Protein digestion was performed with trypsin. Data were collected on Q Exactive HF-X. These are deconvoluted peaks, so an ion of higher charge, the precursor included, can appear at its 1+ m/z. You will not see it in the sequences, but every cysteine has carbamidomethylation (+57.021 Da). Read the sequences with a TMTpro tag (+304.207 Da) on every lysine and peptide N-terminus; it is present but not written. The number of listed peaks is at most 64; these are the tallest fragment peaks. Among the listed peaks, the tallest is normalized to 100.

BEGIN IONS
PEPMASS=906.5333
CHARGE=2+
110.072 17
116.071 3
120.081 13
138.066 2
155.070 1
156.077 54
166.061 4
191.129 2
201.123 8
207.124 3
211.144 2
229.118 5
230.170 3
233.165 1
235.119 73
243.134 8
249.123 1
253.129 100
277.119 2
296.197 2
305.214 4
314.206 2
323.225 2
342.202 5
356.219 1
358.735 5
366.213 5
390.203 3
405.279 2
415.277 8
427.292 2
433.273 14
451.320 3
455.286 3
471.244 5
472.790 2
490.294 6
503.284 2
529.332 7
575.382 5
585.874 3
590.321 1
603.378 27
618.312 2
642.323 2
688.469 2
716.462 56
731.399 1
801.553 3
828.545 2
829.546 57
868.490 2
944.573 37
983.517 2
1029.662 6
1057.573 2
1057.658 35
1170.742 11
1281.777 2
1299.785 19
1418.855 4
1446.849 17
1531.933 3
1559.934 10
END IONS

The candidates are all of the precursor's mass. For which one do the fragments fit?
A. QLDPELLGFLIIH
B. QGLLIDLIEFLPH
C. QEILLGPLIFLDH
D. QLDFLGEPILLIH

Best fit: B

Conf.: firm, 99%
Fragment matches:
- H immonium, 110.07
- F immonium, 120.08
- y1-18, 138.07
- y1, 156.08
- internal ID-28, 201.12
- internal LP, 211.14
- internal ID, 229.12
- y2-18, 235.12
- internal IE, 243.13
- internal EF-28, 249.12
- y2, 253.13
- internal EF, 277.12
- whole tag, 305.21
- internal LID, 342.20
- internal LIE, 356.22
- y3, 366.21
- internal IEF, 390.20
- a1, 405.28
- b1, 433.27
- internal LLID, 455.29
- internal DLIE, 471.24
- b2, 490.29
- internal LIEF, 503.28
- a3, 575.38
- b3, 603.38
- y5, 642.32
- a4, 688.47
- b4, 716.46
- a5, 801.55
- b5, 829.55
- y7, 868.49
- b6, 944.57
- y8, 983.52
- a7, 1029.66
- b7, 1057.66
- b8, 1170.74
- b9-18, 1281.78
- b9, 1299.79
- a10, 1418.86
- b10, 1446.85
- a11, 1531.93
- b11, 1559.93